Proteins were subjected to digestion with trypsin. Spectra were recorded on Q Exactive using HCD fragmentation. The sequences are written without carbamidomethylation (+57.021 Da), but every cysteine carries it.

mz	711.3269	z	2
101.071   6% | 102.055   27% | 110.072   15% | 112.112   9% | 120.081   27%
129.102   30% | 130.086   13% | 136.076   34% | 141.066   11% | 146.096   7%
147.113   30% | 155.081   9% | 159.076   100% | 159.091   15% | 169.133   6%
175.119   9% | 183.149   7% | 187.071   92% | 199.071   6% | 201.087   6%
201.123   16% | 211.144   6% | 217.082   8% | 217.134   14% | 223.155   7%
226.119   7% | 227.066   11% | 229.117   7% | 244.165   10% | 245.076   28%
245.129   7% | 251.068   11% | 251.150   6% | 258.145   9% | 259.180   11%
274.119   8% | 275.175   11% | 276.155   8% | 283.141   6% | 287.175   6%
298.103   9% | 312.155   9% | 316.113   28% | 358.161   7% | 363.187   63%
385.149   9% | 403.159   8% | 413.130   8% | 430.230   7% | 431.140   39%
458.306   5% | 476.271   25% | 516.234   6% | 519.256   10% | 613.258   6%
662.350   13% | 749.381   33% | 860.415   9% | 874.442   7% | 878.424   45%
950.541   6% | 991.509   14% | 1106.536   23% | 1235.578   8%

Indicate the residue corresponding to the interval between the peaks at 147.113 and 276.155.
That is a gap of 129.042, so it matches glutamate (E) (residue mass 129.043).

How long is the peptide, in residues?
Peptide length = 12 residues.

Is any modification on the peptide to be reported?
No, none to report.

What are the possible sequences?
DAEDIESWISEK [99%]

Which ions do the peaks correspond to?
| m/z | ion |
|---|---|
| 102.055 | imm(E) |
| 129.102 | y1-H2O |
| 130.086 | y1-NH3 |
| 147.113 | y1 |
| 159.076 | a2 |
| 159.091 | imm(W) |
| 187.071 | b2 |
| 199.071 | int(ES-H2O) |
| 201.087 | int(AE) |
| 201.123 | int(IS) |
| 217.082 | int(ES) |
| 227.066 | int(ED-H2O) |
| 229.117 | int(DI) |
| 245.076 | int(ED) |
| 258.145 | y2-H2O |
| 274.119 | int(SW) |
| 276.155 | y2 |
| 298.103 | b3-H2O |
| 316.113 | b3 |
| 358.161 | int(EDI) |
| 363.187 | y3 |
| 385.149 | int(ESW-H2O) |
| 403.159 | int(ESW) |
| 413.130 | b4-H2O |
| 431.140 | b4 |
| 476.271 | y4 |
| 662.350 | y5 |
| 749.381 | y6 |
| 860.415 | y7-H2O |
| 878.424 | y7 |
| 991.509 | y8 |
| 1106.536 | y9 |
| 1235.578 | y10 |

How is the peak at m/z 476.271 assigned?
m/z 476.271 is identified as y4, representing the last 4 residues (ISEK), charge 1+.

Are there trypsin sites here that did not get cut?
It has none.

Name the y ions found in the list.
y1, y2, y3, y4, y5, y6, y7, y8, y9 and y10.

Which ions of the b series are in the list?
b2, b3 and b4.